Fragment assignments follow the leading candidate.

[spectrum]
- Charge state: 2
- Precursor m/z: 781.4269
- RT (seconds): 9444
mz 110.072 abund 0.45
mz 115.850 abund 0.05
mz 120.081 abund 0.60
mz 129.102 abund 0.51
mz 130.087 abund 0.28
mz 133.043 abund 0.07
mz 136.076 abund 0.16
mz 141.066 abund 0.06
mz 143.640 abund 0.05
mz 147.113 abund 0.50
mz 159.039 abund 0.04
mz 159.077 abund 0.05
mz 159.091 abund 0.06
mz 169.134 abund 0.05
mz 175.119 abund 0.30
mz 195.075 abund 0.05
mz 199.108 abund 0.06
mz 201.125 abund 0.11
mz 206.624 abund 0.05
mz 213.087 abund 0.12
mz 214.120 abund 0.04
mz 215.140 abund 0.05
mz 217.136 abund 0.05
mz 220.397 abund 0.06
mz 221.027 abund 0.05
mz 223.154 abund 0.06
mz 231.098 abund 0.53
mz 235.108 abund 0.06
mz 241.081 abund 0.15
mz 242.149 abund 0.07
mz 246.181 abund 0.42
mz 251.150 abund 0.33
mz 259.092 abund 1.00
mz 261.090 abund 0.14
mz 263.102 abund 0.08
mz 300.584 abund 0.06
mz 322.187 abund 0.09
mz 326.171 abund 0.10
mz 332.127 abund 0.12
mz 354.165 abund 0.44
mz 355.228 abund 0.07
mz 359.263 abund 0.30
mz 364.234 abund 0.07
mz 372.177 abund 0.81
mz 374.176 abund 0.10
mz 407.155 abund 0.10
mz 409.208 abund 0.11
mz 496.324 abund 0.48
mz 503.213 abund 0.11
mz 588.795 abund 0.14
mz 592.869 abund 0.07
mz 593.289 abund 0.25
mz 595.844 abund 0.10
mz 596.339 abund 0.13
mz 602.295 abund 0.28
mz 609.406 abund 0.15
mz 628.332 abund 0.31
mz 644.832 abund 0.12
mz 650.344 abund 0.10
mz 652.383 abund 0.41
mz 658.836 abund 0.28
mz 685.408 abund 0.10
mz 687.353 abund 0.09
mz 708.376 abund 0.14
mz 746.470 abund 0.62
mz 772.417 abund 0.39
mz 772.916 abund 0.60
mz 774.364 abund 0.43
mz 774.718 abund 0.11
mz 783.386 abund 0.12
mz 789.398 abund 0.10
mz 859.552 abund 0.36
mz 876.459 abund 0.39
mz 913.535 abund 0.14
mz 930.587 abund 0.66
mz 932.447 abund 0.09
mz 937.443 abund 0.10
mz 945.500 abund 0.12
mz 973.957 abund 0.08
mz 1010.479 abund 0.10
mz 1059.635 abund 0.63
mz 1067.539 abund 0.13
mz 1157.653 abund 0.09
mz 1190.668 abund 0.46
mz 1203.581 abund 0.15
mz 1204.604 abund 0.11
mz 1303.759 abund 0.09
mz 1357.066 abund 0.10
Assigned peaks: 147.113: y1; 246.181: y2; 359.263: y3; 496.324: y4; 609.406: y5; 746.470: y6; 859.552: y7; 930.587: y8; 1059.635: y9; 1190.668: y10; 595.844: y10(2+); 1303.759: y11; 652.383: y11(2+); 259.092: b2; 372.177: b3; 503.213: b4; 1203.581: b10; 602.295: b10(2+); 658.836: b11(2+); 708.376: b12(2+); 129.102: y1-H2O; 130.087: y1-NH3; 241.081: b2-H2O; 354.165: b3-H2O; 593.289: b10-H2O(2+); 231.098: a2; 772.417: precursor-H2O(2+); 772.916: precursor-NH3(2+); 223.154: internal LH-CO; 251.150: internal LH; 261.090: internal ME; 322.187: internal ALH; 332.127: internal MEA; 364.234: internal LHL; 374.176: internal ELM; 110.072: immonium H
Leading candidate: EELMEALHLHLVK (prob. 99%)
Molecular formula: C70H116N18O20S; Calculated mass: 1560.8334 Da; Error: +3.7 ppm; Share of listed intensity explained: 67%; Cleavages seen: 11 of 12; From protein: Tumor necrosis factor alpha-induced protein 2 (TNFAIP2, Q03169); Taxon: Homo sapiens; Measured neutral mass: 1560.839 Da

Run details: The biological material was derived from Homo sapiens. Sample details: material: peripheral blood mononuclear cell nuclear extract; treatment: none (nuclear proteome); extract: nuclear extract, FASP digest; method: label-free, SAX fractionation; fraction: SAX pH 5. The digest was prepared with trypsin. The technique used to fragment the peptides was HCD.